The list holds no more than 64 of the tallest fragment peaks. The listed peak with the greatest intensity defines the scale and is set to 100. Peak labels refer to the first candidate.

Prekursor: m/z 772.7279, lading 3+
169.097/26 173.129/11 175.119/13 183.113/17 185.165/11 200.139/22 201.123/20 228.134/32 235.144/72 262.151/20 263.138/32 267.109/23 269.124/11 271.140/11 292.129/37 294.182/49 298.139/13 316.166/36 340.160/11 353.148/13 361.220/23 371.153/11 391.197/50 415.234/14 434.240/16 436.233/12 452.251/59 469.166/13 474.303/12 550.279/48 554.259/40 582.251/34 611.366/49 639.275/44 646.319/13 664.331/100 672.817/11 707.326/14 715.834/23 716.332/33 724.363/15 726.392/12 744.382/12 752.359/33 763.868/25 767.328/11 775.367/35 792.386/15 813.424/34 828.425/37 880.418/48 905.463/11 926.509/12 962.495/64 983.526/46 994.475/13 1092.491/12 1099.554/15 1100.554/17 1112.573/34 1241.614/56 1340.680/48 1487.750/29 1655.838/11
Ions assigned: 235.144 a2 | 1241.614 y11 | 391.197 b3 | 611.366 y5 | 1340.680 y12 | 983.526 y9 | 828.425 y15^2 | 316.166 int PAF | 1112.573 y10 | 813.424 y7 | 263.138 b2 | 1487.750 y13 | 361.220 y3 | 262.151 y2 | 415.234 int PAFV | 175.119 y1 | 744.382 y13^2 | 474.303 y4 | 726.392 y6 | 926.509 y8 | 271.140 int VGN | 269.124 int GNP | 340.160 int GNPA | 1655.838 y15
Peptide call: VYQVGNPAFVEEGLSDHIVSR - 0.99
Calculated monoisotopic mass: 2315.1546 Da; Intensity explained: 39%; Cleavages seen: 16 of 20; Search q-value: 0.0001; Stretches of unproven order: V1-Y2, V4-N6, P7-A8

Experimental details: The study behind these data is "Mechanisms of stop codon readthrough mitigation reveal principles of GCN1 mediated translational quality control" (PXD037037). Organisms in this study: Caenorhabditis elegans and Homo sapiens. Digestion of the proteins employed trypsin. Spectra from Q Exactive HF, fragmentation method HCD.